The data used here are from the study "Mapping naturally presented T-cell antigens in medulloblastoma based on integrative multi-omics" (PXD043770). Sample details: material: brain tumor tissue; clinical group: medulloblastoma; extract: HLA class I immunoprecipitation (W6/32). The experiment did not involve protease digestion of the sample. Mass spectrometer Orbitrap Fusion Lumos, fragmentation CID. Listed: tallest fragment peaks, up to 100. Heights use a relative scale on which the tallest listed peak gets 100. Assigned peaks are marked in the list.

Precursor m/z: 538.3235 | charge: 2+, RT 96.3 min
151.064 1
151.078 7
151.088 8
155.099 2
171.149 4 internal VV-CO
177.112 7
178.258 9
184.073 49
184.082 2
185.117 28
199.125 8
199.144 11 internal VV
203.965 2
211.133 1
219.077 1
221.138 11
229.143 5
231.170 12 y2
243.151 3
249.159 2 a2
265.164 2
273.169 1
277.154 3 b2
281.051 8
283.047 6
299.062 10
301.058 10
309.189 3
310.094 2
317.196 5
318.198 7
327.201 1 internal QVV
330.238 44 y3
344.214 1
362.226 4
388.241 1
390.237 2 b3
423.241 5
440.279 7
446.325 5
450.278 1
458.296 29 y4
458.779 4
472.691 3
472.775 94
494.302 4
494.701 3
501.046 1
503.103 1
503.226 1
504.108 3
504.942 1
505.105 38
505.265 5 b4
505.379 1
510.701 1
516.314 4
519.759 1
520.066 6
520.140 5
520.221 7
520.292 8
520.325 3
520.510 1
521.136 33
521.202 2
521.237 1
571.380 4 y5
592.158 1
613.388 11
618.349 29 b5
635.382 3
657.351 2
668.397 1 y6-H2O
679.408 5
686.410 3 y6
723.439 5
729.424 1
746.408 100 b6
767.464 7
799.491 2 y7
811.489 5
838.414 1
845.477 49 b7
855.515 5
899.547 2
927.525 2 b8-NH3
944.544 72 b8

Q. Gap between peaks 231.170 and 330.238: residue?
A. Gap 99.068: valine (V), residue mass 99.068.

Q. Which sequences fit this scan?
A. YILDLQVVL (0.99)

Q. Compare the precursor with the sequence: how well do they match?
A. m/z (calc) = 538.3235; error = 0.0 ppm.

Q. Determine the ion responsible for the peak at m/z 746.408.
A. mz=746.408; ion=b6; description=the first 6 residues (YILDLQ), charge 1+

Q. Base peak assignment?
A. The ion b6 gives the peak at m/z 746.408; it corresponds to the first 6 residues (YILDLQ), charge 1+.

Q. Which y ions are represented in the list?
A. y2, y3, y4, y5, y6 and y7.